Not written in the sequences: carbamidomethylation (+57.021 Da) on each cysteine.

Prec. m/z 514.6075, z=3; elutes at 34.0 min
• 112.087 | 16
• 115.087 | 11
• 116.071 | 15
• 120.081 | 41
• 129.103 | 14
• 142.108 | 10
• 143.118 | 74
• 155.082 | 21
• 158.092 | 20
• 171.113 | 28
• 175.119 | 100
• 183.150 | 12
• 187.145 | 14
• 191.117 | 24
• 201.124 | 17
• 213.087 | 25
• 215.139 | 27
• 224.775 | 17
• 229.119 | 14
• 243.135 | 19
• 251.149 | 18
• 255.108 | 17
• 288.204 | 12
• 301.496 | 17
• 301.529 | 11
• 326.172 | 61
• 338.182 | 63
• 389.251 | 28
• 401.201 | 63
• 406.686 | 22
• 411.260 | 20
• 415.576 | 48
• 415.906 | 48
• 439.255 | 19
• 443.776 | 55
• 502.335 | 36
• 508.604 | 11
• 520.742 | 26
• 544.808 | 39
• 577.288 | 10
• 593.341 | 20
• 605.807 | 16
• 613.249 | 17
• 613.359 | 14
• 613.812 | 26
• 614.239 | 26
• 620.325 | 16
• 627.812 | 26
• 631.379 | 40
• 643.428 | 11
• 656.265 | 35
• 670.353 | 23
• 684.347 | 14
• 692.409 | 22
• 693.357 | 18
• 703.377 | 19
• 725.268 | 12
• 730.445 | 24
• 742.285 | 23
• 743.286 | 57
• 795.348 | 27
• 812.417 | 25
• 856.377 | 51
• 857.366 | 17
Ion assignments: y1 175.119, y2 288.204, y3 389.251, y4 502.335, y5 631.379, y6 730.445, y7++ 443.776, y9++ 544.808, y10+++ 415.576, b6 656.265, b7++ 406.686, b9++ 520.742, b10++ 577.288, b11++ 627.812, b12++ 684.347, y1-NH3 158.092, b7-NH3 795.348, a2 155.082, parent-H2O+++ 508.604, immonium R-NH3 112.087
Likeliest peptide: [-17.0265]-QADRSDRVEITLR
Estimated confidence: 0.99
Competing matches: none
PTMs: cyclisation to pyroglutamate on the N-terminus
Theoretical neutral mass: 1540.7958 Da
Precursor mass error: +3.2 ppm
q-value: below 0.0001
Neutral mass: 1540.801 Da
Order not shown by the fragments: Q1-D3, S5-D6

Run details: Sample organism: Streptomyces peucetius subsp. caesius. Peptides were generated by digestion with trypsin. MS2 spectra: HCD, acquired on Q Exactive HF.